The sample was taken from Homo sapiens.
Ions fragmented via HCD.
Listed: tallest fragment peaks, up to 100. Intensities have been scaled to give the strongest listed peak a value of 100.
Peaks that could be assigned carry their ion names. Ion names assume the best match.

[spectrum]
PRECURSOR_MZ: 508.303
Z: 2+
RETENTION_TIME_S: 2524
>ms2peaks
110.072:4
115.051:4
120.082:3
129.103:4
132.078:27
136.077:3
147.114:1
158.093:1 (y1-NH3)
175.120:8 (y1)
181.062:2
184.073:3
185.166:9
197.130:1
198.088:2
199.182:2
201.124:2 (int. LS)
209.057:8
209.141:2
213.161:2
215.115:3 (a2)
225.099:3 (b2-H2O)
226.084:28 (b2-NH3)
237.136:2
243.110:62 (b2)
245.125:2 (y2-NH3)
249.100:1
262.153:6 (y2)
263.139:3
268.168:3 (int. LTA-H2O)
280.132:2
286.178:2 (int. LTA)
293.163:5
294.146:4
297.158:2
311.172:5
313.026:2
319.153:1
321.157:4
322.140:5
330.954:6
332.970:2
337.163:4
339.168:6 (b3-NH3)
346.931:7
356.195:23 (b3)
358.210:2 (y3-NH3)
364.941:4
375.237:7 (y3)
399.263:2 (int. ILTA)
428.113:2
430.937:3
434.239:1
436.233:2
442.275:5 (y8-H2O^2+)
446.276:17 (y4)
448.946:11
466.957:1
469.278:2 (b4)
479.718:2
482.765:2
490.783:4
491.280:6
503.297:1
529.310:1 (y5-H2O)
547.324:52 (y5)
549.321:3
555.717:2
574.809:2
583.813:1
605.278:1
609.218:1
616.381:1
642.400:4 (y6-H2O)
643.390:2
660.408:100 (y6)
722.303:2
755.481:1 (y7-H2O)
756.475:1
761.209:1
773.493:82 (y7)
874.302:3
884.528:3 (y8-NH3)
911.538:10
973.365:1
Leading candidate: NQILTALSR 0.99
Theoretical neutral mass: 1014.5822 Da; Source protein: Breast cancer anti-estrogen resistance protein 3 (BCAR3, O75815); Protein positions: 805-813; Protein's organism: Homo sapiens; Residues the ladder does not order: N1-Q2